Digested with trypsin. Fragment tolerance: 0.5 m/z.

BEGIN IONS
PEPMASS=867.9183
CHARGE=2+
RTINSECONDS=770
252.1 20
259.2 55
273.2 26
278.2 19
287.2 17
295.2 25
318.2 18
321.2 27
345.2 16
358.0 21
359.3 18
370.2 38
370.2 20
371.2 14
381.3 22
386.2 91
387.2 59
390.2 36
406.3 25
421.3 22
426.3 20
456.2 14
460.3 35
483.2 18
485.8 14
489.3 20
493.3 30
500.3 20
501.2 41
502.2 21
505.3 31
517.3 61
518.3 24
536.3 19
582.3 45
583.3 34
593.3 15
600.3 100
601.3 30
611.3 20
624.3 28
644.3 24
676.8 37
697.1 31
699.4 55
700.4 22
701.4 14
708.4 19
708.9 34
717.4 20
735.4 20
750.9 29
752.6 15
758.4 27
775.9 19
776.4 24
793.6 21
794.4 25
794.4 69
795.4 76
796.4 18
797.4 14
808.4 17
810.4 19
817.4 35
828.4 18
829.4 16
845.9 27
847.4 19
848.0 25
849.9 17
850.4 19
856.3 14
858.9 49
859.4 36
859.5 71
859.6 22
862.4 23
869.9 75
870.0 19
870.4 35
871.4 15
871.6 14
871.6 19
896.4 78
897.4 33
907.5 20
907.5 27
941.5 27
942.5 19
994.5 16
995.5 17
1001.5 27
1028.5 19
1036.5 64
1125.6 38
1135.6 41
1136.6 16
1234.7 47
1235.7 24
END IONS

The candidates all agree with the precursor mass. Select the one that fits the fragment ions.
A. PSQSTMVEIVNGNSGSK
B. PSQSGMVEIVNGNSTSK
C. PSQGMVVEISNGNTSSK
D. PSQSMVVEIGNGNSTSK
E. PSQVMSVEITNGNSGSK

C
Matched b and y ions per candidate: 4 for A, 5 for B, 17 for C, 4 for D and 1 for E.

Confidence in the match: almost certain, 99%
Identified fragments: 295.2 -> b3-H2O, 321.2 -> y3, 370.2 -> b4, 483.2 -> b5-H2O, 501.2 -> b5, 536.3 -> y5, 582.3 -> b6-H2O, 593.3 -> y6, 600.3 -> b6, 601.3 -> b6 M+1, 699.4 -> b7, 700.4 -> b7 M+1, 775.9 -> y15^2, 794.4 -> y8, 810.4 -> b8-H2O, 828.4 -> b8, 858.9 -> p-H2O^2, 907.5 -> y9, 941.5 -> b9, 942.5 -> b9 M+1, 1028.5 -> b10, 1036.5 -> y10, 1135.6 -> y11, 1136.6 -> y11 M+1, 1234.7 -> y12, 1235.7 -> y12 M+1